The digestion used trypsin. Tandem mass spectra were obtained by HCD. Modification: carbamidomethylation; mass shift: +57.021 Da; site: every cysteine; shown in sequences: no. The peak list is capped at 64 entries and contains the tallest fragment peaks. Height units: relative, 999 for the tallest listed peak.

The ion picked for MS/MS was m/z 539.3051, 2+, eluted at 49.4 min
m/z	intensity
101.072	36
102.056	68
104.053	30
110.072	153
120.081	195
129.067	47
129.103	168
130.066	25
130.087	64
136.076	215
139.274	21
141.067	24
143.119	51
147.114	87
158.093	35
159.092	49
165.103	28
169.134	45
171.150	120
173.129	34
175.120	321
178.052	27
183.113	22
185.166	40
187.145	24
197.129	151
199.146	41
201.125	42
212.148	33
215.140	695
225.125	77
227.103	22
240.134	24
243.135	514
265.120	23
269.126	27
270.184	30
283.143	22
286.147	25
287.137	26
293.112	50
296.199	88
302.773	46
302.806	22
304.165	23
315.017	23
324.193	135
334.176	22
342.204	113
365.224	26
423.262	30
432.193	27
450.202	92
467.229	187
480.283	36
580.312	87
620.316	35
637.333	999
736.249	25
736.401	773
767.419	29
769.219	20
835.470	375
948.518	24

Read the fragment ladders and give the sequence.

The precursor ion (m/z 539.3051, charge 2+) has a neutral mass of 1076.596 Da.

Starting from water plus a proton (19.018), the y series reads from the C-terminus:
y1 175.120: +156.102 = R
y2 304.165: +129.045 = E
y3 467.229: +163.064 = Y
y4 580.312: +113.083 = L/I
y5 637.333: +57.021 = G
y6 736.401: +99.068 = V
y7 835.470: +99.069 = V
Final y -> MH+: 242.13 = tentatively E + L/I, or K + N, order unknown

Starting from a proton (1.007), the b series reads from the N-terminus:
b2 243.135: +242.128 = tentatively E + L/I, or K + N, order unknown
b3 342.204: +99.069 = V

So far the sequence reads {242.128}VVGLYER, with masses in place of the unread parts. Leu and Ile weigh the same, so both are written L.

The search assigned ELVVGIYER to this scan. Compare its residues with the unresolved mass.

242.128 Da is EL, whose residues add up to 242.127.
The whole peptide comes to 1076.587 Da, against 1076.596 measured.

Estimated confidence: confident
Ion assignments: 175.120 y(1) | 304.165 y(2) | 467.229 y(3) | 580.312 y(4) | 637.333 y(5) | 736.401 y(6) | 835.470 y(7) | 243.135 b(2) | 342.204 b(3) | 158.093 y(1)-NH3 | 287.137 y(2)-NH3 | 450.202 y(3)-NH3 | 225.125 b(2)-H2O | 324.193 b(3)-H2O | 423.262 b(4)-H2O | 480.283 b(5)-H2O | 102.056 a(1) | 215.140 a(2) | 171.150 internal VV-CO | 199.146 internal VV | 265.120 internal YE-CO | 270.184 internal VGI | 293.112 internal YE | 334.176 internal GIY | 136.076 imm(Y)